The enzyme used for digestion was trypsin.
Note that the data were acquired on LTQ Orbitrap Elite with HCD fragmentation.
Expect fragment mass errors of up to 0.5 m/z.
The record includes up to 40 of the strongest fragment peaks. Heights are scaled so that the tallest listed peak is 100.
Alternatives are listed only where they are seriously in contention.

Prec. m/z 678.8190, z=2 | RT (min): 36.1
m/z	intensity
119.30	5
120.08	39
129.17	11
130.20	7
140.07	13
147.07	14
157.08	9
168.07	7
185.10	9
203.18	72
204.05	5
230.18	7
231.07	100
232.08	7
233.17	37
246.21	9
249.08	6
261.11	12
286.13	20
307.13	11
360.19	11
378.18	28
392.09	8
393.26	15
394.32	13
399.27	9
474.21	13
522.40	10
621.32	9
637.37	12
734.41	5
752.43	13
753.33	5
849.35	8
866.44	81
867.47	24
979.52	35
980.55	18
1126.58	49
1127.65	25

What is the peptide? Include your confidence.
TEFINDDEFVK, probability 0.99

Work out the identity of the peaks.
120.08  imm(F)
129.17  y1-H2O
147.07  y1
203.18  a2
231.07  b2
246.21  y2
360.19  b3-H2O
378.18  b3
393.26  y3
522.40  y4
637.37  y5
734.41  y6-H2O
752.43  y6
753.33  y6 isotope
849.35  y7-NH3
866.44  y7
867.47  y7 isotope
979.52  y8
980.55  y8 isotope
1126.58  y9
1127.65  y9 isotope

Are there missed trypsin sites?
None were missed.

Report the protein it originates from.
non-specific serine/threonine protein kinase (Ccel_1535, B8I261, Ruminiclostridium cellulolyticum), residues 43 to 53.